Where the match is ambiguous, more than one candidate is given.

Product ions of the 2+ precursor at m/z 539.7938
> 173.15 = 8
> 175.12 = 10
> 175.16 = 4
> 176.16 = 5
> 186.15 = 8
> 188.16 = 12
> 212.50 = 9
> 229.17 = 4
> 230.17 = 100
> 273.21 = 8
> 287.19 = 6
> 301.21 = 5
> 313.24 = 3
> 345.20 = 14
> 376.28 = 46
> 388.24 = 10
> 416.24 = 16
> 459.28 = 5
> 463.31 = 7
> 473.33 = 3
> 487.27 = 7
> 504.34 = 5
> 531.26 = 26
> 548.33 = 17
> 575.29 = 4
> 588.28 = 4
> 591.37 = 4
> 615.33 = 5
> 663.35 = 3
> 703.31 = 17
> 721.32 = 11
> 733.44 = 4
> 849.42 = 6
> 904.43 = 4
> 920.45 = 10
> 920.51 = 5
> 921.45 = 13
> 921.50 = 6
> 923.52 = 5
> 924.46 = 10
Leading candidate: [TMT6plex]-Q[Deamidated]GDYIPR (85%)
Mods: a TMT 6/10/11-plex tag on the N-terminus and deamidation on Q1
Backbone bonds with an ion: 3 of 6
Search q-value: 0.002
Organism: Mus musculus
Order not fixed by the main ion series: Q1-G2, Y4-P6
Peak labels: y1+ (175.12), y4+ (548.33), y5+ (663.35), b2+ (416.24), b3+ (531.26), a2+ (388.24), cleaved tag (230.17)

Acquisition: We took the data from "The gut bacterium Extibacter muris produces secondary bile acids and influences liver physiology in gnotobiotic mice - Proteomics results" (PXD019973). Sample from Mus musculus. The sample: material: liver. Enzyme used for proteolysis: trypsin. MS used: Q Exactive HF.